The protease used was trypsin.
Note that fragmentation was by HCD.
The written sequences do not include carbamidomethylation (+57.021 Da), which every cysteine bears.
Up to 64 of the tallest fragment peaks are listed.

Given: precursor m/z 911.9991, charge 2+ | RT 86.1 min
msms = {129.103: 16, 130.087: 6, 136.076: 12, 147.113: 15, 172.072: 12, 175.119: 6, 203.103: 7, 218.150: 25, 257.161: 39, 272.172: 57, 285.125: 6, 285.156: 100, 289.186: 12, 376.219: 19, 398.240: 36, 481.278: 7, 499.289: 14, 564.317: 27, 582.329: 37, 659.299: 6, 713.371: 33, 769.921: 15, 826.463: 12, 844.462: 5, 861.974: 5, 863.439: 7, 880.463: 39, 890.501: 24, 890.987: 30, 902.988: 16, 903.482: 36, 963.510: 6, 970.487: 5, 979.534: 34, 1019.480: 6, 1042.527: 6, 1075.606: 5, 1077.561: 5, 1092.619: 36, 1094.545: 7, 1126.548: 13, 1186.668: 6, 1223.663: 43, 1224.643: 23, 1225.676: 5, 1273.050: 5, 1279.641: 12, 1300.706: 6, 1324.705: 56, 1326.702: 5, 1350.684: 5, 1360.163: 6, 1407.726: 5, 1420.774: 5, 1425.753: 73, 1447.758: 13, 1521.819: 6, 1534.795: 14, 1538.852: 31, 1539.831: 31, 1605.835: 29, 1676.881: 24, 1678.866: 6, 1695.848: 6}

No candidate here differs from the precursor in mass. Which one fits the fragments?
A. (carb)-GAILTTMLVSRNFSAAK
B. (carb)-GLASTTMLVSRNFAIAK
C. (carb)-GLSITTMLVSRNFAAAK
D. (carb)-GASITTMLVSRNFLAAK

Pick A, (carb)-GAILTTMLVSRNFSAAK. The matched b and y ions number 24 for A, 8 for B, 7 for C and 9 for D.

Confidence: almost certain, 99%
Assignments:
* 285.16 = b(3)
* 1425.75 = y(13)
* 1324.71 = y(12)
* 1223.66 = y(11)
* 880.46 = y(8)
* 257.16 = a(3)
* 582.33 = b(6)-H2O
* 903.48 = precursor-NH3²⁺
* 398.24 = b(4)
* 1092.62 = y(10)
* 979.53 = y(9)
* 1538.85 = y(14)
* 1605.84 = b(15)
* 218.15 = y(2)
* 1676.88 = b(16)
* 376.22 = y(4)
* 902.99 = precursor-H2O²⁺
* 129.10 = y(1)-H2O
* 769.92 = y(14)²⁺
* 147.11 = y(1)
* 1534.80 = b(14)
* 499.29 = b(5)
* 172.07 = b(2)
* 826.46 = y(15)²⁺
* 289.19 = y(3)
* 203.10 = int(TT)
* 863.44 = y(8)-NH3
* 481.28 = b(5)-H2O
* 1300.71 = b(12)
* 1521.82 = y(14)-NH3
* 130.09 = y(1)-NH3
* 1186.67 = b(11)
* 861.97 = y(16)²⁺
* 844.46 = b(8)